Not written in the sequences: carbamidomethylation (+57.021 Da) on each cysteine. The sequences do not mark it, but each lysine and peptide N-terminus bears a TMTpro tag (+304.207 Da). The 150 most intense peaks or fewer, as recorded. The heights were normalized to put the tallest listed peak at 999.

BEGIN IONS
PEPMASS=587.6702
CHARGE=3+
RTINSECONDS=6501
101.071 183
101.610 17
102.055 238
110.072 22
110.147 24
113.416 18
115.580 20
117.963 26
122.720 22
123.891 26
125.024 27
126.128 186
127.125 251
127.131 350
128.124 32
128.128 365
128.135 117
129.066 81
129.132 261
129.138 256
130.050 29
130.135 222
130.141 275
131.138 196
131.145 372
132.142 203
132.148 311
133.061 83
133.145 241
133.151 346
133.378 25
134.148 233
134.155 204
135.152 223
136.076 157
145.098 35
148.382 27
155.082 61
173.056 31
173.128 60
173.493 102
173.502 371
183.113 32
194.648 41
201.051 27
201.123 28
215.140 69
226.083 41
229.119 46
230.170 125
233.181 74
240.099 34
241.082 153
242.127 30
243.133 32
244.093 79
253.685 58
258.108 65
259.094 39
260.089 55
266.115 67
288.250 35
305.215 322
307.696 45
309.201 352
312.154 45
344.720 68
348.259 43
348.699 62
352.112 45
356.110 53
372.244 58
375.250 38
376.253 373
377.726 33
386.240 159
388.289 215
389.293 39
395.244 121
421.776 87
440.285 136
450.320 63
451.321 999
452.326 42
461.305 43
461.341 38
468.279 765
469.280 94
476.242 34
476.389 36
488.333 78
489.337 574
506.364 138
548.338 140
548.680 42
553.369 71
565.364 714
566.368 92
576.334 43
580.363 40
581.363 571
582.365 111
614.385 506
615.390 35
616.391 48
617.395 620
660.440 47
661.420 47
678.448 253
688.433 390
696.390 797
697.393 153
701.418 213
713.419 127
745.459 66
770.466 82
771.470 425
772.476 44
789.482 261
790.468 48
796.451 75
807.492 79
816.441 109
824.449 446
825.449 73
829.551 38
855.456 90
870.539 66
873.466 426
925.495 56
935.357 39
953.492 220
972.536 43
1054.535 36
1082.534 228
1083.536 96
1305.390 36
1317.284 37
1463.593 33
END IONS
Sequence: ALQATVGN(deam)SYK (very high, 99%)
Modified residues: deamidation on N8 | Molecular formula: C66[13C]14H131N15[15N]4O24 | Precursor mass error: -4.4 ppm | Explained intensity: 52% | Bonds covered: 10 of 10 | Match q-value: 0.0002 | Source protein: Lysosome-associated membrane glycoprotein 1 (Lamp1, P11438) | Organism: Mus musculus
Ion assignments:
y1 +K: 451.321
y2 +Y: 614.385
y2++: 307.696
y3 +S: 701.418
y4 +N(deam): 816.441
y5 +G: 873.466
y6 +V: 972.536
b1 +A: 376.253
b2 +L: 489.337
b3 +Q: 617.395
b4 +A: 688.433
b5 +T: 789.482
y5-H2O: 855.456
b5-H2O: 771.470
b6-H2O: 870.539
a1: 348.259
a2: 461.341
a4: 660.440
int(GN(deam)S): 260.089
imm(Q): 101.071
imm(Y): 136.076
cleaved tag: 305.215
tag reporter: 126.128
tag reporter: 127.125
tag reporter: 127.131
tag reporter: 128.124
tag reporter: 128.128
tag reporter: 128.135
tag reporter: 129.132
tag reporter: 129.138
tag reporter: 130.135
tag reporter: 130.141
tag reporter: 131.138
tag reporter: 131.145
tag reporter: 132.142
tag reporter: 132.148
tag reporter: 133.145
tag reporter: 133.151
tag reporter: 134.148
tag reporter: 134.155
tag reporter: 135.152
y1 13C: 452.326
y2 13C: 615.390
b5-H2O 13C: 772.476

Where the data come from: Sample: Mus musculus. Cleavage enzyme: trypsin. Spectra were acquired by HCD fragmentation; the instrument was Orbitrap Fusion.